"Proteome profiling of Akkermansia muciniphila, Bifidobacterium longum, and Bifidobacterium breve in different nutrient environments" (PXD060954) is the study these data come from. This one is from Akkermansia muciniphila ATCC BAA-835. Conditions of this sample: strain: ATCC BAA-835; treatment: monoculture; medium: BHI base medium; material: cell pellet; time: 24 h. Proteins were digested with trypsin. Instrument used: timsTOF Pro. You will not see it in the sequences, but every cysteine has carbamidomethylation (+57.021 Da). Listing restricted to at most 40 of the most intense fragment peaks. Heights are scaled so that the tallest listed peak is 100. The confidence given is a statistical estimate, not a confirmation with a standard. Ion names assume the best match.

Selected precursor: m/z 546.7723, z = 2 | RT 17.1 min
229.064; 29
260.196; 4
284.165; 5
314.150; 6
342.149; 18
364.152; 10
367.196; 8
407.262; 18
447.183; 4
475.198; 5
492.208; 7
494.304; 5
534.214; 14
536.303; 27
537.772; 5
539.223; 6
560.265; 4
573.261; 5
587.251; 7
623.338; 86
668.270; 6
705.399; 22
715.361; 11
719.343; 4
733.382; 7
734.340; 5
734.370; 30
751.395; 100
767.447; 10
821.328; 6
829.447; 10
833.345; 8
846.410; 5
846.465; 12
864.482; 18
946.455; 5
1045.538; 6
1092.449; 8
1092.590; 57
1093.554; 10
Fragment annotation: 260.196: y2, 407.262: y3, 536.303: y4, 623.338: y5, 751.395: y6, 864.482: y7, 229.064: b2, 342.149: b3, 833.345: b7, 733.382: y6-H2O, 734.370: y6-NH3, 367.196: y6-H2O 2+, 846.465: y7-H2O, 539.223: b5-H2O, 668.270: b6-H2O, 314.150: a3, 537.772: precursor-H2O 2+, 492.208: int. QSEF
Rank 1: N[-17.0265]MLQSEFIK 75% / none of these 25%
Neutral mass: 1091.530 Da